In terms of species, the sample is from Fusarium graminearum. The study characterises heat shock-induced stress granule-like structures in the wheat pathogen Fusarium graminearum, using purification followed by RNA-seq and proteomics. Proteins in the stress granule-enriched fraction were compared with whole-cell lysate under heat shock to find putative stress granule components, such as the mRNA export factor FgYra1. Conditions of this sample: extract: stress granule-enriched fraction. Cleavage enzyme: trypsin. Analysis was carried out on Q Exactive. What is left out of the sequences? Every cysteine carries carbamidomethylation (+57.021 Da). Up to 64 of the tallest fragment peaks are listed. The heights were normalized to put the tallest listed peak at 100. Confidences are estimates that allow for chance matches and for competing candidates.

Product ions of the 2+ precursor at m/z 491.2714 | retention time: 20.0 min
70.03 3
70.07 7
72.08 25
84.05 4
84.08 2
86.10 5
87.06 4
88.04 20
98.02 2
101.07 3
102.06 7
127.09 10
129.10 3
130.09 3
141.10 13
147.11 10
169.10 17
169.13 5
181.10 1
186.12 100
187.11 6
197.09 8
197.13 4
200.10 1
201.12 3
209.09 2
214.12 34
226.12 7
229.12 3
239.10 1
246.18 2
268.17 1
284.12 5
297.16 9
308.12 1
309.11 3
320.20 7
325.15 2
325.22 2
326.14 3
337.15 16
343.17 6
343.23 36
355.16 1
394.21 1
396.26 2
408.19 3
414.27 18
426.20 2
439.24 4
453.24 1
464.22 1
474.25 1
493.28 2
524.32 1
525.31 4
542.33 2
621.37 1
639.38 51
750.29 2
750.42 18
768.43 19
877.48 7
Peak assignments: 147.11: y1 +K | 246.18: y2 +V | 343.23: y3 +P | 414.27: y4 +A | 542.33: y5 +Q | 639.38: y6 +P | 320.20: y6^2 | 768.43: y7 +E | 214.12: b2 +NV | 129.10: y1-H2O | 130.09: y1-NH3 | 325.22: y3-H2O | 396.26: y4-H2O | 525.31: y5-NH3 | 750.42: y7-H2O | 197.09: b2-NH3 | 325.15: b3-H2O | 326.14: b3-NH3 | 87.06: a1 | 186.12: a2 | 141.10: internal AP-CO | 169.10: internal AP | 169.13: internal PV-CO | 197.13: internal PV | 200.10: internal QA | 201.12: internal VE-CO | 226.12: internal PQ | 229.12: internal VE | 268.17: internal APV | 297.16: internal PQA | 337.15: internal EPQ-H2O | 355.16: internal EPQ | 394.21: internal PQAP | 426.20: internal EPQA | 493.28: internal PQAPV | 70.07: immonium P | 72.08: immonium V | 84.05: immonium E-H2O | 84.08: immonium K-NH3 | 101.07: immonium Q | 102.06: immonium E
Call: NVEPQAPVK
Certainty: 99%
Modifications: none | Precursor error: -0.9 ppm | Matched intensity: 84% | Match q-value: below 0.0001 | Neutral mass: 980.528 Da